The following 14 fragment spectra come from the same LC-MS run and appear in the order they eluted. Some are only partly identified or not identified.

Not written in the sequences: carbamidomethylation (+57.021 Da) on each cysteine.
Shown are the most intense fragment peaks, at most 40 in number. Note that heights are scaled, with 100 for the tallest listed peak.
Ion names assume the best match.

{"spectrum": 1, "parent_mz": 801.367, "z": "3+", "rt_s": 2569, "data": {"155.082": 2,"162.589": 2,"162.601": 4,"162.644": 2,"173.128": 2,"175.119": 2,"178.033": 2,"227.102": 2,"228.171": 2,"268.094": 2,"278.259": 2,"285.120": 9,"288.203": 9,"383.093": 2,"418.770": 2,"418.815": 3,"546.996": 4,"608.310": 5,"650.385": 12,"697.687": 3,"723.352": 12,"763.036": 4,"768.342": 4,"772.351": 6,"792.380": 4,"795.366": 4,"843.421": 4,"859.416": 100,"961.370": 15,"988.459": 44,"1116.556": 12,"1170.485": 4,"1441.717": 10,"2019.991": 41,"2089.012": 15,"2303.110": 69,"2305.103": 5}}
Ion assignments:
- 175.12: y1
- 227.10: int PE
- 228.17: int VK
- 285.12: b3-H3PO4
- 288.20: y2
- 383.09: b3
- 608.31: y10(2+)
- 723.35: b14-H3PO4(2+)
- 772.35: b14(2+)
- 795.37: precursor-H2O(3+)
- 859.42: y7
- 961.37: b9
- 988.46: y8
- 1116.56: y9
- 1441.72: y12
- 2019.99: y18
- 2089.01: y19-H3PO4
Rank 1: SQS(+79.97)PTHTAAPEVKEPTEDELR
Chance of being right: 0.65
Not ruled out: S(+79.97)QSPTHTAAPEVKEPTEDELR 0.25
The peaks do not settle the modification site.

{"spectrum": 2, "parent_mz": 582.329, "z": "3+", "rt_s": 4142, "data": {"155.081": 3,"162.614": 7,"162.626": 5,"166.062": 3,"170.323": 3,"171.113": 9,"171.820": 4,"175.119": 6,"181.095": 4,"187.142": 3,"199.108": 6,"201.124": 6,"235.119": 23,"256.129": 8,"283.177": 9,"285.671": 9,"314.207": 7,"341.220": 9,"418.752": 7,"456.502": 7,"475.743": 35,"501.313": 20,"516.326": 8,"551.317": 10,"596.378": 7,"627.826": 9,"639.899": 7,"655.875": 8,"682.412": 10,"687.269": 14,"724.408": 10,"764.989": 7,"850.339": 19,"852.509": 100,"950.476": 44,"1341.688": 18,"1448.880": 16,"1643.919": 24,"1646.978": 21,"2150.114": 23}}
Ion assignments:
- 155.08: int PG
- 171.11: a2
- 181.10: b2-H2O
- 199.11: b2
- 201.12: int IS
- 256.13: b3
- 283.18: int PGK
- 285.67: y5-H3PO4(2+)
- 314.21: int ISL
- 475.74: y8(2+)
- 501.31: y4
- 551.32: b6-H2O
- 596.38: y11-H3PO4(2+)
- 639.90: y12-H3PO4(2+)
- 682.41: b7
- 852.51: y8-H3PO4
- 950.48: y8
- 1448.88: y14-H3PO4
- 1643.92: y15
Rank 1: TPGISLIIPGKS(+79.97)PTRK
Chance of being right: 0.99

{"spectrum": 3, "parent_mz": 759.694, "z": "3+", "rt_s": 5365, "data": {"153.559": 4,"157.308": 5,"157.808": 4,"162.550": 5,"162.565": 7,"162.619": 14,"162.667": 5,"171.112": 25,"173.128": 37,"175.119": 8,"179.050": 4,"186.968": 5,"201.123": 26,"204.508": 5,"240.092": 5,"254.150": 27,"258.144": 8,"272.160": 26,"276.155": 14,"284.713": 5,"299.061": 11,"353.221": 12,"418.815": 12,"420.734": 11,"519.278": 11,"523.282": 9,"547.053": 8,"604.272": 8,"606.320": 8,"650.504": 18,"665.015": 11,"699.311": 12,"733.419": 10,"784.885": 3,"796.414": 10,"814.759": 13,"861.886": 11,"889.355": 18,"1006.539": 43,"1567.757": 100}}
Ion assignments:
- 171.11: b2
- 173.13: int VT-CO
- 201.12: int VT
- 254.15: b3-H2O
- 258.14: y2-H2O
- 272.16: b3
- 276.16: y2
- 353.22: b4-H2O
- 519.28: y4
- 796.41: b9-H3PO4
- 1006.54: y9
- 1567.76: y14
Rank 1: AVTVTS(+79.97)APSS(+79.97)PISSVTLKDEK
Chance of being right: 0.25
Not ruled out: AVTVTSAPS(+79.97)S(+79.97)PISSVTLKDEK 0.25; AVTVT(+79.97)SAPSS(+79.97)PISSVTLKDEK 0.25; AVTVTS(+79.97)APS(+79.97)SPISSVTLKDEK 0.05; other 0.20
The peaks do not settle the modification site.

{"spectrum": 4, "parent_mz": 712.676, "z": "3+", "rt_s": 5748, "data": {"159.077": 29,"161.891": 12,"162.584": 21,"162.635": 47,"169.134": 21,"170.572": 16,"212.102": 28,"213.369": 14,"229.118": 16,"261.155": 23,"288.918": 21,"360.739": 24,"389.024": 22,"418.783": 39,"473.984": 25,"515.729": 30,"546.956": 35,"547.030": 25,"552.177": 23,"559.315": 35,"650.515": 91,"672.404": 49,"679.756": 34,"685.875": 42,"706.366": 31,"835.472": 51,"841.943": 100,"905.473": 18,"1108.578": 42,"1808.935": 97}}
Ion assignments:
- 159.08: b2
- 212.10: b3-H2O
- 229.12: int DI
- 261.16: y2
- 559.32: y5
- 672.40: y6
- 685.88: y12(2+)
- 835.47: y7
- 841.94: y16(2+)
- 1808.94: y18-H3PO4
Rank 1: ASAGS(+79.97)PTGGHVADIYLANLNK
Chance of being right: 0.85
Not ruled out: other 0.15

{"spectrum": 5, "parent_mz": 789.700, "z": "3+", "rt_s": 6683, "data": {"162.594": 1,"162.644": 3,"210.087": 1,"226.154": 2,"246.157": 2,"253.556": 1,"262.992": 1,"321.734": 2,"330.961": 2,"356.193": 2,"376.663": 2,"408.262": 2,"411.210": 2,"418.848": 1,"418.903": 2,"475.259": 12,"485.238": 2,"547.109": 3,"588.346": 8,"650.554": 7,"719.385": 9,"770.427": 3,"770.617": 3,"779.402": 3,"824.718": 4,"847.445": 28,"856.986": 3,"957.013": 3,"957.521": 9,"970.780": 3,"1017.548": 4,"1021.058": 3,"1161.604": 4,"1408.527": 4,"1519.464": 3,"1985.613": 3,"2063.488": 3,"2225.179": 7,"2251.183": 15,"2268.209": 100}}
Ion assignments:
- 226.15: b2
- 246.16: y2
- 408.26: b4-H3PO4
- 475.26: y4
- 588.35: y5
- 719.39: y6
- 847.45: y8
- 1017.55: y10
- 1161.60: y12
Rank 1: KPS(+79.97)LPGGEGDGMGSGLGAMITQAR
Chance of being right: 0.85
Not ruled out: KPSLPGGEGDGMGS(+79.97)GLGAMITQAR 0.05
The peaks do not settle the modification site.

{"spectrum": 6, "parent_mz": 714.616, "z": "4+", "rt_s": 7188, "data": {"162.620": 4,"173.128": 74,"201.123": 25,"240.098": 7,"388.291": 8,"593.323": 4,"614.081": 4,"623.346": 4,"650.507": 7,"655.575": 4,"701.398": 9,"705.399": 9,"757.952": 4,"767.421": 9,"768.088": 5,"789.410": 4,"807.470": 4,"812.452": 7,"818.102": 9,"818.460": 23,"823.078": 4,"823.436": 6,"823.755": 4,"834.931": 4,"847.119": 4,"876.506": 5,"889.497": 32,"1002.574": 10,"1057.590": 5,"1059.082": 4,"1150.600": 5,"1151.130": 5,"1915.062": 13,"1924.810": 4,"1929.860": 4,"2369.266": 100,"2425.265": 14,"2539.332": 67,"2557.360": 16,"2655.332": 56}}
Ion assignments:
- 173.13: a2
- 201.12: b2
- 388.29: y3
- 623.35: y11(2+)
- 701.40: y13(2+)
- 705.40: y19(3+)
- 757.95: y14(2+)
- 767.42: y21(3+)
- 807.47: y15(2+)
- 818.46: y7
- 889.50: y8
- 1002.57: y9
- 1057.59: y19(2+)
- 2369.27: y22-H2O
- 2557.36: y24-H3PO4
- 2655.33: y24
Rank 1: SLS(+79.97)TSGESLYHVLGVDKLATVDDIKK
Chance of being right: 0.35
Not ruled out: SLSTS(+79.97)GESLYHVLGVDKLATVDDIKK 0.25; SLST(+79.97)SGESLYHVLGVDKLATVDDIKK 0.25; other 0.15
The peaks do not settle the modification site.

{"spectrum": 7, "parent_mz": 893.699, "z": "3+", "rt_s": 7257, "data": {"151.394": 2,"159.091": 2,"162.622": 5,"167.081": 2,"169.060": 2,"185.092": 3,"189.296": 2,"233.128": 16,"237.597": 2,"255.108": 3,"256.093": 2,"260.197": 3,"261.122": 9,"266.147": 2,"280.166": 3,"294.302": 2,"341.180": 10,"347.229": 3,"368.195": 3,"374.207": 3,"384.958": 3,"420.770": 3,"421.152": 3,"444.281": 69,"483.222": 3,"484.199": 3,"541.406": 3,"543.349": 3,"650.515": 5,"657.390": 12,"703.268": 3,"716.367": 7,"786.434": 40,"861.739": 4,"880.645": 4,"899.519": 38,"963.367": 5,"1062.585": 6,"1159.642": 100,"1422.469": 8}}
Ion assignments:
- 167.08: int PS-H2O
- 169.06: b2-NH3
- 185.09: int PS
- 233.13: int PY-CO
- 255.11: b3-H2O
- 256.09: b3-NH3
- 260.20: y2
- 261.12: int PY
- 347.23: y3
- 368.20: b4-H2O
- 374.21: int PYI
- 421.15: int CPY
- 444.28: y4
- 483.22: b5-H2O
- 484.20: b5-NH3
- 543.35: y5
- 657.39: y6
- 786.43: y7
- 899.52: y8
- 963.37: b9
- 1062.59: y9
- 1159.64: y10
- 1422.47: b13-H3PO4
Rank 1: QGSIDSDMEDS(+79.97)DCPYIENVPSIK
Chance of being right: 0.75
Not ruled out: QGSIDS(+79.97)DMEDSDCPYIENVPSIK 0.15
The peaks do not settle the modification site.

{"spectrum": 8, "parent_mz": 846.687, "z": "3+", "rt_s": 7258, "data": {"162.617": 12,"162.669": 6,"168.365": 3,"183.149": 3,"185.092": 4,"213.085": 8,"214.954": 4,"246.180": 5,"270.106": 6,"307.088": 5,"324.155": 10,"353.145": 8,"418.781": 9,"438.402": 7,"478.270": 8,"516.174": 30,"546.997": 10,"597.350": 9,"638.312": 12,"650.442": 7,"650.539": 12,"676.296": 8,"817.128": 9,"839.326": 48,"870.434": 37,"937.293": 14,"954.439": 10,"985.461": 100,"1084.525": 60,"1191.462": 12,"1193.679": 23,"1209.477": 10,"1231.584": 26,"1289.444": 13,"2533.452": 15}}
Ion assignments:
- 185.09: int PD-CO
- 213.09: int PD
- 246.18: y2
- 270.11: int PDG
- 324.16: int PPE
- 478.27: y4
- 516.17: b5-H3PO4
- 839.33: b8-H3PO4
- 870.43: y7
- 937.29: b8
- 954.44: y17-NH3(2+)
- 985.46: y8
- 1084.53: y9
- 1209.48: b12-H3PO4
- 1231.58: y10
- 1289.44: b12-H2O
Rank 1: MDEGT(+79.97)PPEPDGTFVDYQTTMVK
Chance of being right: 0.90

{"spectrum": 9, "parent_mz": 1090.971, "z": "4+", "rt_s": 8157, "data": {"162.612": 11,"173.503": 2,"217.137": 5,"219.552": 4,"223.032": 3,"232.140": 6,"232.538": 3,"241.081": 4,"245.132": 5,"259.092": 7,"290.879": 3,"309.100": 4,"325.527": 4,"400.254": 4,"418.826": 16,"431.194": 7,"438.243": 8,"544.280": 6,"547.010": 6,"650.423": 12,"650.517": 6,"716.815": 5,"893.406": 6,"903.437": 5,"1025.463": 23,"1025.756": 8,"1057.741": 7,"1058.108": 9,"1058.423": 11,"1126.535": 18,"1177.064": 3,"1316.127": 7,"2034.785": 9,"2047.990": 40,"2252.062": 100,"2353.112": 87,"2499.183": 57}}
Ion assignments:
- 217.14: a2
- 241.08: int EE-H2O
- 245.13: b2
- 259.09: int EE
- 431.19: b4
- 438.24: y4
- 544.28: b5
- 903.44: y16(2+)
- 1126.54: y20(2+)
- 1177.06: y21(2+)
- 2047.99: y18
- 2252.06: y20
- 2353.11: y21
Rank 1: MIADIFGES(+79.97)GDEEEEEFTGFNQEELEAERPQSQAPGHK
Chance of being right: 0.60
Not ruled out: other 0.40

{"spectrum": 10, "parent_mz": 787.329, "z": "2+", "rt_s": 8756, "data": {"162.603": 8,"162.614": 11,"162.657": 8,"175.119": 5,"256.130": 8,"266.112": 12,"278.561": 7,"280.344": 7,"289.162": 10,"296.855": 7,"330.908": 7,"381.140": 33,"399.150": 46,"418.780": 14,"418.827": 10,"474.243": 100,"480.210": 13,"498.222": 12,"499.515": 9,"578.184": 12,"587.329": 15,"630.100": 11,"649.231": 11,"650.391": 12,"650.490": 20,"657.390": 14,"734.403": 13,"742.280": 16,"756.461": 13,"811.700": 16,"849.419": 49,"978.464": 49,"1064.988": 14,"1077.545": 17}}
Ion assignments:
- 175.12: y1
- 289.16: y2
- 399.15: b4-H3PO4
- 474.24: y4
- 498.22: b5-H3PO4
- 578.18: b5-H2O
- 587.33: y5
- 734.40: y6
- 742.28: b7-H3PO4
- 849.42: y7
- 978.46: y8
- 1077.55: y9
Rank 1: (+42.01)-AST(+79.97)DVEDFIGQNR
Chance of being right: 0.50
Not ruled out: (+42.01)-AS(+79.97)TDVEDFIGQNR 0.50
The peaks do not settle the modification site.

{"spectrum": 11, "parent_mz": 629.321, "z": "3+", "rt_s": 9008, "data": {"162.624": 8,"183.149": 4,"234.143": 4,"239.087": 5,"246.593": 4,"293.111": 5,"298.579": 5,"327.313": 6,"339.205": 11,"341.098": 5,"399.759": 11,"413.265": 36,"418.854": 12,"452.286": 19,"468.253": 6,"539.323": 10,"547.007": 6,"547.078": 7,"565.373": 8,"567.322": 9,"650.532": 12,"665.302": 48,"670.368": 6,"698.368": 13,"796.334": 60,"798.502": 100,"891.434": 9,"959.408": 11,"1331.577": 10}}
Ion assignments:
- 234.14: y2
- 293.11: int YE
- 399.76: y7(2+)
- 452.29: int PLQL
- 468.25: b4-H3PO4
- 567.32: b5-H3PO4
- 665.30: b5
- 698.37: b6-H3PO4
- 796.33: b6
- 798.50: y7
- 959.41: b7
Rank 1: RLS(+79.97)EVMYEPLQLLSK
Chance of being right: 0.90

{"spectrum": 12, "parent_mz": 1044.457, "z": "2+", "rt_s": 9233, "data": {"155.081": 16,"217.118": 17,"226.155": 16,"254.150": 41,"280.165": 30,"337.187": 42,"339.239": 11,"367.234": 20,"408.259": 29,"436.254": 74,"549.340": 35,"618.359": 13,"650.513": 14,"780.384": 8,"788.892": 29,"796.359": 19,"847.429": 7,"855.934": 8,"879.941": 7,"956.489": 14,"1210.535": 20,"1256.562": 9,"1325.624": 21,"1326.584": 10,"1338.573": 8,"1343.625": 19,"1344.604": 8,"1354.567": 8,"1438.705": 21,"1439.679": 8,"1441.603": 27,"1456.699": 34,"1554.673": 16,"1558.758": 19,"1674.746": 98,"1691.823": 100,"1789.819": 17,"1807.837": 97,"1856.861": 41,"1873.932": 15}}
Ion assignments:
- 155.08: int PG
- 217.12: y2
- 254.15: int PGV
- 280.17: b3-H3PO4
- 337.19: b4-H3PO4
- 367.23: int LPGV
- 436.25: b5-H3PO4
- 549.34: b6-H3PO4
- 956.49: y9
- 1210.54: y11
- 1343.63: y14-H3PO4
- 1354.57: y13
- 1441.60: y14
- 1456.70: y15-H3PO4
- 1554.67: y15
- 1789.82: y18-H2O
- 1807.84: y18
Rank 1: S(+79.97)LPGVLSGSSS(+79.97)PHLGTAYTP
Chance of being right: 0.70
Not ruled out: S(+79.97)LPGVLSGSS(+79.97)SPHLGTAYTP 0.15; S(+79.97)LPGVLSGS(+79.97)SSPHLGTAYTP 0.05
The peaks do not settle the modification site.

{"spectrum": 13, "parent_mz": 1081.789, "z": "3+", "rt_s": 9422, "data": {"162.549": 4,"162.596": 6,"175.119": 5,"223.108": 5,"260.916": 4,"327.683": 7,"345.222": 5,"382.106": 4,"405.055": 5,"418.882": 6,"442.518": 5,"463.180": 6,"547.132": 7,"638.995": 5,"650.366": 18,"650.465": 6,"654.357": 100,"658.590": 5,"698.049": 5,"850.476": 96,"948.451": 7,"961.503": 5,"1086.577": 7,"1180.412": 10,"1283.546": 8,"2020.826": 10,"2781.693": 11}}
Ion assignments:
- 175.12: y1
- 223.11: a2
- 327.68: y6(2+)
- 345.22: y3
- 463.18: b4-H3PO4
- 654.36: y6
- 850.48: y8
- 961.50: y9-NH3
Rank 1: SYET(+79.97)PPPS(+79.97)PCAFMDPSLNNQPVPPDAVR
Chance of being right: 0.20
Not ruled out: SYET(+79.97)PPPSPCAFMDPS(+79.97)LNNQPVPPDAVR 0.10; SYETPPPS(+79.97)PCAFMDPS(+79.97)LNNQPVPPDAVR 0.10; S(+79.97)YETPPPS(+79.97)PCAFMDPSLNNQPVPPDAVR 0.10; other 0.50
The peaks do not settle the modification site.

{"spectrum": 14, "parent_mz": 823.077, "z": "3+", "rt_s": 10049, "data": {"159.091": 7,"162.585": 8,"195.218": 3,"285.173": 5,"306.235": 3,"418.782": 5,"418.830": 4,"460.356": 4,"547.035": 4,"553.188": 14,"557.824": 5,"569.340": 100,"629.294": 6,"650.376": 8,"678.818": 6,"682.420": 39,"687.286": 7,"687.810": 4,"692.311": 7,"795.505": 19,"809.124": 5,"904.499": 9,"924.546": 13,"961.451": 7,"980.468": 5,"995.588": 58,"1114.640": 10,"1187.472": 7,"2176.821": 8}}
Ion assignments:
- 159.09: Imm-W
- 285.17: y5(2+)
- 569.34: y5
- 682.42: y6
- 687.29: b11(2+)
- 692.31: b6
- 795.51: y7
- 924.55: y8
- 961.45: b9-H3PO4
- 995.59: y9
- 1187.47: b10
Rank 1: SRS(+79.97)PALS(+79.97)SLQWVAEILPPSIR
Chance of being right: 0.40
Not ruled out: SRS(+79.97)PALSS(+79.97)LQWVAEILPPSIR 0.30; S(+79.97)RSPALS(+79.97)SLQWVAEILPPSIR 0.05; S(+79.97)RSPALSS(+79.97)LQWVAEILPPSIR 0.05; other 0.20
The peaks do not settle the modification site.

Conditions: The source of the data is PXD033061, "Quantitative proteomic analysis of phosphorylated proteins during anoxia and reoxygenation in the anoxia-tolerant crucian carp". Sample organism: Carassius carassius. Experimental condition: material: brain; extract: phosphopeptides (TiO2 enrichment). The enzyme used for digestion was trypsin. Note that the instrument was Q Exactive.